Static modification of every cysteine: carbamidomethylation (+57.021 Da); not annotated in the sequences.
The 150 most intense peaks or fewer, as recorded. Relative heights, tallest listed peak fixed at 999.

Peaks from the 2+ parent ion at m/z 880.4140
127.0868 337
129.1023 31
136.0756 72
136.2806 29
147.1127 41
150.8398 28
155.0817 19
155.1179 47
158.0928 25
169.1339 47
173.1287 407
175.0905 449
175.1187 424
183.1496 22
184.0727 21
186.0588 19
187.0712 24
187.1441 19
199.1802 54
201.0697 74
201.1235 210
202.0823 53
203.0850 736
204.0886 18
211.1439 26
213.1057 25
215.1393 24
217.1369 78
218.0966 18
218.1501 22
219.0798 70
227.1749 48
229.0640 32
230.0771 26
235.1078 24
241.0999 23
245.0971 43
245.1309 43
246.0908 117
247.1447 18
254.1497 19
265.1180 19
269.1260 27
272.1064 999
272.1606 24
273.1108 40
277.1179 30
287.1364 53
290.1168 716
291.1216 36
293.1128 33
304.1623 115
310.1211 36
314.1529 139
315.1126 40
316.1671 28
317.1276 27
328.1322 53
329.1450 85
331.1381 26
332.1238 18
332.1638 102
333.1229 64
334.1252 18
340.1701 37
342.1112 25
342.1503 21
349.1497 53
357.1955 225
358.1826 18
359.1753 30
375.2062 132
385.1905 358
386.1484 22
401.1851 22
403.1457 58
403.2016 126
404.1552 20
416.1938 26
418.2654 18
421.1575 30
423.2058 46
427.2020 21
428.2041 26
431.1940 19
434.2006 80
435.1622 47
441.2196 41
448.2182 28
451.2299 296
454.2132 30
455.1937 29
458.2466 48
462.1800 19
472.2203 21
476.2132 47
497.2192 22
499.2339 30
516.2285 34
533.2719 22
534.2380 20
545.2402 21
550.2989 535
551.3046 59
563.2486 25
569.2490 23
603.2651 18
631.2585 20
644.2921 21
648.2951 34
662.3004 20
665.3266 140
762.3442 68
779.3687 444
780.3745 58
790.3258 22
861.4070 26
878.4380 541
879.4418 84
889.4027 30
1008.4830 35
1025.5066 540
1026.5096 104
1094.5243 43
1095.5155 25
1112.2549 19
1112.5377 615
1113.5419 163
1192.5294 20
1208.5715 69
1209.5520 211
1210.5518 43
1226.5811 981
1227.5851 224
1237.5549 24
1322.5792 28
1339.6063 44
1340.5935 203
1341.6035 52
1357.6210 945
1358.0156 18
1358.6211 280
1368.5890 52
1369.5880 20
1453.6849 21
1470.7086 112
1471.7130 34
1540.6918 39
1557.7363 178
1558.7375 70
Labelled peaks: 175.1187 is y1; 304.1623 is y2; 451.2299 is y3; 550.2989 is y4; 665.3266 is y5; 779.3687 is y6; 878.4380 is y7; 1025.5066 is y8; 1112.5377 is y9; 1226.5811 is y10; 1357.6210 is y11; 1470.7086 is y12; 1557.7363 is y13; 203.0850 is b2; 290.1168 is b3; 403.2016 is b4; 534.2380 is b5; 158.0928 is y1-NH3; 287.1364 is y2-NH3; 434.2006 is y3-NH3; 533.2719 is y4-NH3; 762.3442 is y6-NH3; 861.4070 is y7-NH3; 1008.4830 is y8-NH3; 1094.5243 is y9-H2O; 1208.5715 is y10-H2O; 1209.5520 is y10-NH3; 1339.6063 is y11-H2O; 1340.5935 is y11-NH3; 1453.6849 is y12-NH3; 272.1064 is b3-H2O; 385.1905 is b4-H2O; 516.2285 is b5-H2O; 631.2585 is b6-NH3; 175.0905 is a2; 375.2062 is a4; 173.1287 is internal-SI-CO; 184.0727 is internal-NS-H2O; 201.0697 is internal-MS-H2O; 201.1235 is internal-SI; 202.0823 is internal-NS; 217.1369 is internal-IM-CO; 218.0966 is internal-MN-CO; 219.0798 is internal-MS; 230.0771 is internal-ND; 235.1078 is internal-SF; 245.1309 is internal-IM; 246.0908 is internal-MN; 247.1447 is internal-FV; 277.1179 is internal-FE; 314.1529 is internal-MSI-H2O; 315.1126 is internal-MNS-H2O; 329.1450 is internal-VND; 331.1381 is internal-NSF-H2O; 332.1638 is internal-MSI; 333.1229 is internal-MNS; 349.1497 is internal-NSF; 359.1753 is internal-IMN; 448.2182 is internal-NSFV; 476.2132 is internal-FVND; 204.0886 is b2 isotope; 273.1108 is b3-H2O isotope; 291.1216 is b3 isotope; 334.1252 is internal-MNS isotope; 551.3046 is y4 isotope; 780.3745 is y6 isotope; 879.4418 is y7 isotope; 1026.5096 is y8 isotope; 1113.5419 is y9 isotope; 1210.5518 is y10-NH3 isotope; 1227.5851 is y10 isotope; 1341.6035 is y11-NH3 isotope; 1358.6211 is y11 isotope; 1471.7130 is y12 isotope; 1558.7375 is y13 isotope
Rank 1: AMSIMNSFVNDVFER, probability 99%
Mods: none; Elemental formula: C76H118N20O24S2; Bonds covered: 13 of 14

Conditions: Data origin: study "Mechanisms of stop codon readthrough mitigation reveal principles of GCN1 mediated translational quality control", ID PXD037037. Species in the dataset: Caenorhabditis elegans and Homo sapiens. enzyme=trypsin. For these measurements the instrument was Q Exactive HF and fragmentation was done by HCD.